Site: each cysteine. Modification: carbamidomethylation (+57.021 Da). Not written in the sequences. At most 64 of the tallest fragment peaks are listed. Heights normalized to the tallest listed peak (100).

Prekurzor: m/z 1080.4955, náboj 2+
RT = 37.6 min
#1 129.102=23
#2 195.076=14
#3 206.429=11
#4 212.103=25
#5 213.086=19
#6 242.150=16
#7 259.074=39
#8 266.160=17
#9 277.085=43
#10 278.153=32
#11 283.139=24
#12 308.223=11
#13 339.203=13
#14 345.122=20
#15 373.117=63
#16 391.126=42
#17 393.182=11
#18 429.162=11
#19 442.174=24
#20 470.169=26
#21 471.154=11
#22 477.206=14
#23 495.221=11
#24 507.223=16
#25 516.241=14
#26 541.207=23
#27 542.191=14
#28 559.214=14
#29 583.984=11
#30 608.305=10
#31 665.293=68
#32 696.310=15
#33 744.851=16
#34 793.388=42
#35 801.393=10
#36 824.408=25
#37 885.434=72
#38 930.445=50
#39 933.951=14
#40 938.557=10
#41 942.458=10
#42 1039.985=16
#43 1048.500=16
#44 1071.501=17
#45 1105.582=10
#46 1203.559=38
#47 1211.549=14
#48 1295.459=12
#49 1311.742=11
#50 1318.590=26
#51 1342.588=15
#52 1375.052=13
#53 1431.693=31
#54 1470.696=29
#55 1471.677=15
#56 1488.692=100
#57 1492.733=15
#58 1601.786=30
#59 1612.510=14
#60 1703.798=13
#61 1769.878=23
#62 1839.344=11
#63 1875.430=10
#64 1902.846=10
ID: EM(+15.99)NPALGIDCLHKGTNDMK
Probability correct: 0.99
Chemical formula: C88H146N26O31S3
Explained intensity: 74%
Cleavages seen: 12 of 18
From protein: T-complex protein 1 subunit epsilon (CCT5, P48643)
Protein's organism: Homo sapiens
Peak annotations: y2 +MK (278.153) | y3 +D (393.182) | y4 +N (507.223) | y6 +GT (665.293) | y7 +K (793.388) | y8 +H (930.445) | y10 +CL (1203.559) | y11 +D (1318.590) | y13 +GI (1488.692) | y13^2 (744.851) | y14 +L (1601.786) | y14^2 (801.393) | y16 +PA (1769.878) | y16^2 (885.434) | y17^2 +N (942.458) | b2 +EM(+15.99) (277.085) | b3 +N (391.126) | b5 +PA (559.214) | y1-H2O (129.102) | y13-H2O (1470.696) | y13-NH3 (1471.677) | y17-NH3^2 (933.951) | b2-CH4SO (213.086) | b2-H2O (259.074) | b3-H2O (373.117) | b4-H2O (470.169) | b4-NH3 (471.154) | b5-CH4SO (495.221) | b5-H2O (541.207) | b5-NH3 (542.191) | b6-CH4SO (608.305) | precursor-CH4SO^2 (1048.500) | precursor-H2O^2 (1071.501) | internal-NP (212.103) | internal-ALG (242.150) | internal-HK (266.160) | internal-NPA (283.139) | internal-PALG (339.203)

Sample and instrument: The sample was obtained from Homo sapiens. Recorded for this sample: clinical group: histologically normal; time: fetal; material: ovary; extract: basic reversed-phase peptide fractionation; method: basic reversed-phase fractionation, LTQ Orbitrap Elite; fraction: 10. Digestion was done with trypsin. Fragmentation: HCD.